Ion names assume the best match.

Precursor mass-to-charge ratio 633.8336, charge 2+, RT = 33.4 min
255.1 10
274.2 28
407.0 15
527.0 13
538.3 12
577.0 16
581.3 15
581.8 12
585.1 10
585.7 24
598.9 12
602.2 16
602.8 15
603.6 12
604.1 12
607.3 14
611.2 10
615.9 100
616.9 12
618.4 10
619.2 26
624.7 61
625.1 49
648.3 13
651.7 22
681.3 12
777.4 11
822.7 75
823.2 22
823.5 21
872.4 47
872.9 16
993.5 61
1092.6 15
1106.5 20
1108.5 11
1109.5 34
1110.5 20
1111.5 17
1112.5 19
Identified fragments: 274.2 -> y2 +VR | 648.3 -> y6 | 619.2 -> b3 +[+304.2071]-NAE | 993.5 -> b7 | 1092.6 -> b8 +V | 602.2 -> b3-NH3 | 777.4 -> y7 or b5 | 624.7 -> parent-H2O++
Leading candidate: [+304.2071]-NAESASEVR
Match confidence: 0.99
Alternative assignments: -
PTMs: a TMTpro tag on the N-terminus
Molecular formula: C45[13C]7H88N14[15N]2O20
Error: -0.8 ppm
Explained intensity: 25%
Protein match: Putative two-component system sensor kinase (KY5_4881, A0A291QDX0)
Location: 262-270
Species: Streptomyces formicae
Precursor neutral mass: 1265.653 Da

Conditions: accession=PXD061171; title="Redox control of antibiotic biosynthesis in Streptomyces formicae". Organism(s): Streptomyces formicae. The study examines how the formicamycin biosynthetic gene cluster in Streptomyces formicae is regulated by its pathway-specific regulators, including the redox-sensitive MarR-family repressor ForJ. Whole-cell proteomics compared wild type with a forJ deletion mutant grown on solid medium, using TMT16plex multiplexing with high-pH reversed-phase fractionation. Enzyme used for proteolysis: trypsin. Measured on Orbitrap Eclipse (CID). Fragment masses are of low resolution, good to about 0.5 m/z.